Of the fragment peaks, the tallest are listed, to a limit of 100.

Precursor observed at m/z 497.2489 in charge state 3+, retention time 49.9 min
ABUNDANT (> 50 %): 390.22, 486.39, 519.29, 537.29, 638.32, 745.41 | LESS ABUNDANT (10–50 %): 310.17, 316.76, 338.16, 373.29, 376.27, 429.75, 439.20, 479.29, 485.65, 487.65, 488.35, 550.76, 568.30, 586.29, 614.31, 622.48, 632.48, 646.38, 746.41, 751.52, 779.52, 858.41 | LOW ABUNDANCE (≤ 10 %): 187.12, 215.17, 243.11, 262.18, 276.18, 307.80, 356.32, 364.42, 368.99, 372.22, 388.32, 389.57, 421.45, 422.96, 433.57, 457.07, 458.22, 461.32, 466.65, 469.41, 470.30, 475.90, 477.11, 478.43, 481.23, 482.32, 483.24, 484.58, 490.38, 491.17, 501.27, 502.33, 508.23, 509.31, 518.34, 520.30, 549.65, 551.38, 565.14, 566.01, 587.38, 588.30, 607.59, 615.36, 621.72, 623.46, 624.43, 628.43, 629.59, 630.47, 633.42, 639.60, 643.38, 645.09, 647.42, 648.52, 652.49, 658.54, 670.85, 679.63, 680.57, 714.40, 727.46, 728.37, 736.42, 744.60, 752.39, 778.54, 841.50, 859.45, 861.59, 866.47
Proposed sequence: MENGDVVLLENTR
Match confidence: confident, 99%
PTMs: none
Chemical formula: C61H104N18O23S
Bond coverage: 6 of 12
From protein: Phosphoglycerate kinase (pgk, Q181T8)
Neutral mass: 1488.725 Da
Order taken from the database: M1-V6, T12-R13
Annotated peaks: 276.18 (y2); 390.22 (y3); 519.29 (y4); 632.48 (y5); 316.76 (y5²⁺); 745.41 (y6); 422.96 (y7²⁺); 646.38 (b6); 858.41 (b8); 429.75 (b8²⁺); 486.39 (b9²⁺); 550.76 (b10²⁺); 372.22 (y3-H2O); 501.27 (y4-H2O); 614.31 (y5-H2O); 243.11 (b2-H2O); 373.29 (y6²⁺ or b7²⁺); 520.30 (y4+i); 633.42 (y5+i); 647.42 (b6+i); 746.41 (y6+i); 859.45 (b8+i)

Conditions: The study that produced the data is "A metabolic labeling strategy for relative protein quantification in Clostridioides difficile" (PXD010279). The sample analysed here came from Clostridioides difficile 630. Experimental condition: strain: 630Δerm; material: cells; extract: cytosolic protein fraction; medium: brain heart infusion (BHI) complex medium; time: late exponential phase; internal standard: 15N-labelled cells grown on 15N-CDCM. The digest was prepared with trypsin. Which instrument and fragmentation? LTQ Orbitrap Velos and CID. Fragments were measured at unit resolution, so match them within 0.5 m/z.